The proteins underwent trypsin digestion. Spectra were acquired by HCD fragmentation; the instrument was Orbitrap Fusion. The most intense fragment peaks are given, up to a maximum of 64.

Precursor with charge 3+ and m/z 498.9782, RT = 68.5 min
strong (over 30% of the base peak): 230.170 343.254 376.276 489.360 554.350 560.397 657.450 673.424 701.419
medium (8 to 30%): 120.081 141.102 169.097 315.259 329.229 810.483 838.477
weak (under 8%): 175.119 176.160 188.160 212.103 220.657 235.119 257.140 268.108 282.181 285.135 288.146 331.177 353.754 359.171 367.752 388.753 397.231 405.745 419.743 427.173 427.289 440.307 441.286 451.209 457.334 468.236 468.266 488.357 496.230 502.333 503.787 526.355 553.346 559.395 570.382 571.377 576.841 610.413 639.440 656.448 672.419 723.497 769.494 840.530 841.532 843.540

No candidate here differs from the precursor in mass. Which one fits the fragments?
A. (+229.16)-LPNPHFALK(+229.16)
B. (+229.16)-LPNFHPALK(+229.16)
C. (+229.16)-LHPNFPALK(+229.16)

B fits best. b and y ion matches: 9 for A, 14 for B and 11 for C.

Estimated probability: 99%
Peak assignments:
| m/z | ion |
|---|---|
| 120.081 | imm F |
| 141.102 | PA-CO internal |
| 169.097 | PA internal |
| 212.103 | PN internal |
| 230.170 | cleaved tag |
| 235.119 | HP internal |
| 257.140 | FH-CO internal |
| 282.181 | PAL internal |
| 285.135 | FH internal |
| 315.259 | a1 |
| 329.229 | y4^2 |
| 343.254 | b1 |
| 359.171 | PNF internal |
| 376.276 | y1 |
| 419.743 | b5^2 |
| 440.307 | b2 |
| 468.266 | b6^2 |
| 489.360 | y2 |
| 496.230 | PNFH internal |
| 503.787 | b7^2 |
| 526.355 | a3 |
| 554.350 | b3 |
| 560.397 | y3 |
| 576.841 | y8^2 |
| 639.440 | y4-H2O |
| 657.450 | y4 |
| 673.424 | a4 |
| 701.419 | b4 |
| 810.483 | a5 |
| 838.477 | b5 |